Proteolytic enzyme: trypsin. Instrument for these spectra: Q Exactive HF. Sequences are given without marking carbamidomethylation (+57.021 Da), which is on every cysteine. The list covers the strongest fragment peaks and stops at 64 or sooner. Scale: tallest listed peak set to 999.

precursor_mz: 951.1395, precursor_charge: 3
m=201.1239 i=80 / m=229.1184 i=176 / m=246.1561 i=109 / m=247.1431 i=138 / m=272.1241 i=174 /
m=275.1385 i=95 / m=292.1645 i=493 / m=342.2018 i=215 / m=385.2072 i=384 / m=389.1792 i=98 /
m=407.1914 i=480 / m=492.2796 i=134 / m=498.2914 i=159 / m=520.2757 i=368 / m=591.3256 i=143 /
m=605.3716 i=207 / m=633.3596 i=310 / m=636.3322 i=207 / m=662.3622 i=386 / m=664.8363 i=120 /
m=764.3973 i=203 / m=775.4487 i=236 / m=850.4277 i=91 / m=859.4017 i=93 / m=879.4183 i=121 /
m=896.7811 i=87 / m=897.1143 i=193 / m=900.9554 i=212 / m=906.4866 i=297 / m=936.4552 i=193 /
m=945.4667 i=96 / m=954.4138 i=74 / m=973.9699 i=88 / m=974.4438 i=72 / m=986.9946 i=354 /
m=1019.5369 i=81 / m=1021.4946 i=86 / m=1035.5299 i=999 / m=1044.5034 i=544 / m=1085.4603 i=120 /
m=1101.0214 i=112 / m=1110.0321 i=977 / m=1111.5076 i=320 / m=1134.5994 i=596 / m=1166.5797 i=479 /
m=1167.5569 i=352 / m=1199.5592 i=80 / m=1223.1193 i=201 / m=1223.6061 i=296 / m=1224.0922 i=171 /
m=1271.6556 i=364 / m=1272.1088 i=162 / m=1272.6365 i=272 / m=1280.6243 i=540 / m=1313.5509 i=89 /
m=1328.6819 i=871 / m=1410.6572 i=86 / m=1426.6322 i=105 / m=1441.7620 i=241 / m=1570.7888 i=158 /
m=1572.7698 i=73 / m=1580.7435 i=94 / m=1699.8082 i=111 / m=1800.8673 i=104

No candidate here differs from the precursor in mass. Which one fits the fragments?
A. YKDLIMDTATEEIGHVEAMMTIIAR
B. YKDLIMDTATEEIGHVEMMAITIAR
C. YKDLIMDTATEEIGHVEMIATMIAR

C, which is YKDLIMDTATEEIGHVEMIATMIAR. Ion matches (b and y): 29 for A, 30 for B and 32 for C.

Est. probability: 99%
Marked peaks: 201.1239 int DL-CO, 229.1184 int DL, 246.1561 y2, 275.1385 b2-NH3, 292.1645 b2, 342.2018 int DLI, 389.1792 b3-H2O, 407.1914 b3, 492.2796 a4, 520.2757 b4, 591.3256 y5, 633.3596 b5, 636.3322 y11(2+), 662.3622 y6, 664.8363 y12(2+), 764.3973 b6, 775.4487 y7, 850.4277 y15(2+), 859.4017 b15(2+), 879.4183 b7, 896.7811 y24(3+), 897.1143 y24(3+) M+1, 900.9554 y16(2+), 906.4866 y8, 936.4552 y17(2+), 945.4667 precursor-NH3(3+), 986.9946 y18(2+), 1035.5299 y9, 1044.5034 y19(2+), 1101.0214 y20-H2O(2+), 1110.0321 y20(2+), 1134.5994 y10, 1166.5797 y21(2+), 1223.1193 y22(2+), 1271.6556 y11, 1272.1088 y23-NH3(2+), 1280.6243 y23(2+), 1328.6819 y12, 1410.6572 b12, 1441.7620 y13, 1570.7888 y14, 1580.7435 b14, 1699.8082 b15-H2O, 1800.8673 y16